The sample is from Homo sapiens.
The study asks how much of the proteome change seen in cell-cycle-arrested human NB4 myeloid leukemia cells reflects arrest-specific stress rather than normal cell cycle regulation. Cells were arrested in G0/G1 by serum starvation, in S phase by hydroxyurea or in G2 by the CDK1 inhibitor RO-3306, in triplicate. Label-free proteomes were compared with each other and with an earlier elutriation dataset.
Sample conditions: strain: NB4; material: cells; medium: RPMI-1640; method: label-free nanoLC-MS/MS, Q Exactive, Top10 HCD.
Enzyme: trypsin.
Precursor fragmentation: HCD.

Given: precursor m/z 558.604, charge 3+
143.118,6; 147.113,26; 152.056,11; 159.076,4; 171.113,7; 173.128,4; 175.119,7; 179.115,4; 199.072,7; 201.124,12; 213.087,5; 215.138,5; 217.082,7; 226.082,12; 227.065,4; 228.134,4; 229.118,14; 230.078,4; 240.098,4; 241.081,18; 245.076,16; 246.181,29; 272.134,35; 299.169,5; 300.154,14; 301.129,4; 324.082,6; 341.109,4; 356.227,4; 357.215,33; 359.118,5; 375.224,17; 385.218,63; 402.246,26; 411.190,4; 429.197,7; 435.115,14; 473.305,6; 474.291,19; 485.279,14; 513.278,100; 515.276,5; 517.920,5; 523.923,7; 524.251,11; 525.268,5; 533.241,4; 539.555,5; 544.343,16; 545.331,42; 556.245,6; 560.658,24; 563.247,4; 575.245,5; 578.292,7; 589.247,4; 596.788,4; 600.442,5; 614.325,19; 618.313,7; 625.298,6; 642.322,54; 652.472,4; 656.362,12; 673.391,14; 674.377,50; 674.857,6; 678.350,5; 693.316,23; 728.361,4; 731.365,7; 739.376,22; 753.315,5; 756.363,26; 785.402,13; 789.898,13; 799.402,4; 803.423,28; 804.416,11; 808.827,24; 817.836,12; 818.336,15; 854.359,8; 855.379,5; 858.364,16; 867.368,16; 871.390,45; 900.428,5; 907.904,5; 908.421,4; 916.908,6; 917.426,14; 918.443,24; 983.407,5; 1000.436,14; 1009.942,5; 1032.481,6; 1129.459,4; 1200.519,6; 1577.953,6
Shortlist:
1. RDIQENDEEAVQ[Deamidated]VK | 99%
Modified residues: deamidation on Q12
Formula: C68H112N20O29
Intensity explained: 63%
Protein: 26S proteasome non-ATPase regulatory subunit 11 (PSMD11, O00231)
Species: Homo sapiens
Observed mass: 1672.790 Da
Order not shown by the fragments: R1-D2
Matched peaks:
- 513.278: b4
- 385.218: b3
- 642.322: b5
- 674.377: y6
- 871.390: b7
- 545.331: y5
- 272.134: b2
- 357.215: y3-H2O
- 246.181: y2
- 803.423: y7
- 756.363: b6
- 147.113: y1
- 918.443: y8
- 693.316: y12-NH3^2+
- 474.291: y4
- 614.325: a5
- 375.224: y3
- 245.076: DE internal
- 300.154: EAV internal
- 1000.436: b8
- 485.279: a4
- 229.118: DI internal
- 785.402: y7-H2O
- 656.362: y6-H2O
- 201.124: DI-CO internal
- 854.359: b7-NH3
- 429.197: EEAV internal
- 217.082: DE-CO internal
- 171.113: AV internal
- 625.298: b5-NH3
- 143.118: AV-CO internal
- 1200.519: b10
- 1032.481: y9
- 556.245: b9-H2O^2+
- 900.428: y8-H2O
- 983.407: b8-NH3
- 359.118: END internal
- 341.109: END-H2O internal
- 1129.459: b9
- 230.078: ND internal
- 227.065: DE-H2O internal